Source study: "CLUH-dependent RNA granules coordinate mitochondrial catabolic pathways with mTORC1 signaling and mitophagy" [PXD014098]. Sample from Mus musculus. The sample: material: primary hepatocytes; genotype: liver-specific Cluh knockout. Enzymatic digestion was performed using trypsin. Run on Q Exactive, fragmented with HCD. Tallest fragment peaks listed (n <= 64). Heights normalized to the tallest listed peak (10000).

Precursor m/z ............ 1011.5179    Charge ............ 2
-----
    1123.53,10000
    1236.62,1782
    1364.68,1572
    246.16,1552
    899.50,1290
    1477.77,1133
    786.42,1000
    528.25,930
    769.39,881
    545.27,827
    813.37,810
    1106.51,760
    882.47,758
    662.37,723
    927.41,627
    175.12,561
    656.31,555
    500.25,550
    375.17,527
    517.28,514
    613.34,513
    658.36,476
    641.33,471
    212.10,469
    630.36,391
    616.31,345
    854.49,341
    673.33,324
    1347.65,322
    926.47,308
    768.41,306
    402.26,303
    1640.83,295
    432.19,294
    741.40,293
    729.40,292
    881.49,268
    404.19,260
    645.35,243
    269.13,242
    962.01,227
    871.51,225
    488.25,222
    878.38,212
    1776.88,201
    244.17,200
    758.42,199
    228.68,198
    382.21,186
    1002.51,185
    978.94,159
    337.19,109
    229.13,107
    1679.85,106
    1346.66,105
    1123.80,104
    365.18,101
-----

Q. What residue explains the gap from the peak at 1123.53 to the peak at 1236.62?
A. A difference of 113.09 is observed; it matches leucine or isoleucine (L/I), residue mass 113.08.

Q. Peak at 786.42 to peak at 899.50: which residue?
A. The residue matching the gap of 113.08 is leucine or isoleucine (L/I), residue mass 113.08.

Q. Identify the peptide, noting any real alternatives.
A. LGPNYLQIPVNC(triox)PYRAR (prob. 0.90)

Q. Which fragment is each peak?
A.
175.12	y1
212.10	int PN
229.13	y2-NH3
246.16	y2
269.13	int GPN
365.18	b4-NH3
375.17	int PNY
382.21	b4
402.26	y3
432.19	int GPNY
488.25	int PNYL
517.28	a5
528.25	b5-NH3
545.27	b5
616.31	int PNYLQ
630.36	a6
641.33	b6-NH3
645.35	y5-NH3
658.36	b6
662.37	y5
729.40	int PNYLQI
758.42	a7
768.41	b7-H2O
769.39	b7-NH3
786.42	b7
813.37	y6
871.51	a8
881.49	b8-H2O
882.47	b8-NH3
899.50	b8
926.47	y15++
927.41	y7
1002.51	prec-H2O++
1106.51	y9-NH3
1123.53	y9
1236.62	y10
1347.65	y11-NH3
1364.68	y11
1477.77	y12
1640.83	y13
1776.88	b15

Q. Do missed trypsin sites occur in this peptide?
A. Cleavage did not occur after R15; the total is 1.